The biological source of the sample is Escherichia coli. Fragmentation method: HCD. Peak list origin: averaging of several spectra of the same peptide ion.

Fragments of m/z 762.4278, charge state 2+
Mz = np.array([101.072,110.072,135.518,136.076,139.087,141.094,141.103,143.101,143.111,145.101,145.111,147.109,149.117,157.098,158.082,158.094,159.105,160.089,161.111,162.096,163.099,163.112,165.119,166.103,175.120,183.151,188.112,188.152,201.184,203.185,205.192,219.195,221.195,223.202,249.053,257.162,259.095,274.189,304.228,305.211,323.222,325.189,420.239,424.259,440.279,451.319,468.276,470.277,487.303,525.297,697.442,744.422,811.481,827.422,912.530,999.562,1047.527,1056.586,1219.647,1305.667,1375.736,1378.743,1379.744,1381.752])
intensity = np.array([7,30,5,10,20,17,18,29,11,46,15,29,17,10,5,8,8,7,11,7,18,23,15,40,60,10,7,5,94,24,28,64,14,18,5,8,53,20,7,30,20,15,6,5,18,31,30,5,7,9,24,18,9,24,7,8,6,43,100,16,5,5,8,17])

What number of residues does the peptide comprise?
It has 11 residues.

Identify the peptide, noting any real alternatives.
(+304.21)-YGSTNPINVVR (very strong)

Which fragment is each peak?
{"136.076": "Imm-Y", "158.094": "y1-NH3", "175.120": "y1", "257.162": "y2-NH3", "274.189": "y2", "305.211": "cleaved tag", "325.189": "NPI internal", "424.259": "PINV internal", "440.279": "a1", "468.276": "b1", "470.277": "y4-NH3", "487.303": "y4", "525.297": "b2", "697.442": "y6", "811.481": "y7", "827.422": "b5", "912.530": "y8", "999.562": "y9", "1056.586": "y10"}

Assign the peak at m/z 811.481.
m/z 811.481 is identified as y7, representing the last 7 residues (NPINVVR), charge 1+.

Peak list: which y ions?
y1, y2, y4, y6, y7, y8, y9 and y10.